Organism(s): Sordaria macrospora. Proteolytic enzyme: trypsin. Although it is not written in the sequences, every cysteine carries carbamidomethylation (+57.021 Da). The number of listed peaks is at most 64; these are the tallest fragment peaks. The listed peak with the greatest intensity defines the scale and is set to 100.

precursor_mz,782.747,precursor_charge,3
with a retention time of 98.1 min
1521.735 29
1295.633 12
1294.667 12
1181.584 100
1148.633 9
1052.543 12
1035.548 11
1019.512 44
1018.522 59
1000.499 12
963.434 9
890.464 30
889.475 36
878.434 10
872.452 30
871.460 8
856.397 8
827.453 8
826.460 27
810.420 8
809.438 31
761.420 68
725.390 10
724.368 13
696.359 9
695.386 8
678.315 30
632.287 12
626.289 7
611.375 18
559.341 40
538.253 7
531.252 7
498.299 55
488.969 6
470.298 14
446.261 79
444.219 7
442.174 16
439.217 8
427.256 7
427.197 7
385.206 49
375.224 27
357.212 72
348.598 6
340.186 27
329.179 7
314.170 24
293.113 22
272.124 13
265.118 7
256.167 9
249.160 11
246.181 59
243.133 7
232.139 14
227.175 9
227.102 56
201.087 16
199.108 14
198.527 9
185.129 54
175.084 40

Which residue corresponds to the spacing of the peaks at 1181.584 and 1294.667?
With a residue mass of 113.084, leucine or isoleucine (L/I) matches the gap of 113.083.

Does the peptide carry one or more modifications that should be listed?
Yes, the peptide is modified: oxidation on W15.

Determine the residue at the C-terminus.
The residue is lysine (K).

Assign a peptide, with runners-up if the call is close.
IAAEILNTPELYEQW[Oxidation]LAEVK
Chance of being right: 90%

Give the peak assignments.
y2: 246.181
y3: 375.224
y4: 446.261
y5: 559.341
y6: 761.420
y7: 889.475
y8: 1018.522
y9: 1181.584
y10: 1294.667
b2: 185.129
b3: 256.167
b4: 385.206
b5: 498.299
b6: 611.375
b8: 826.460
y3-H2O: 357.212
y7-H2O: 871.460
y7-NH3: 872.452
y8-H2O: 1000.499
b8-NH3: 809.438
b10-NH3: 1035.548
b11-NH3: 1148.633
a5: 470.298
int. TP: 199.108
int. AE: 201.087
int. PE: 227.102
int. IL: 227.175
int. EI: 243.133
int. YE-CO: 265.118
int. AAE: 272.124
int. YE: 293.113
int. AEI: 314.170
int. LNT: 329.179
int. PEL: 340.186
int. AEIL: 427.256

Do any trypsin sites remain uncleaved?
There are none.

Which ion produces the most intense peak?
m/z 1181.584 is assigned as y9, that is, the last 9 residues (YEQWLAEVK), charge 1+.

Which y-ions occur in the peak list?
y2, y3, y4, y5, y6, y7, y8, y9 and y10.

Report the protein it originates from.
Aspartate aminotransferase (SMACR_08142, A0A8S8ZH96), residues 327 to 346.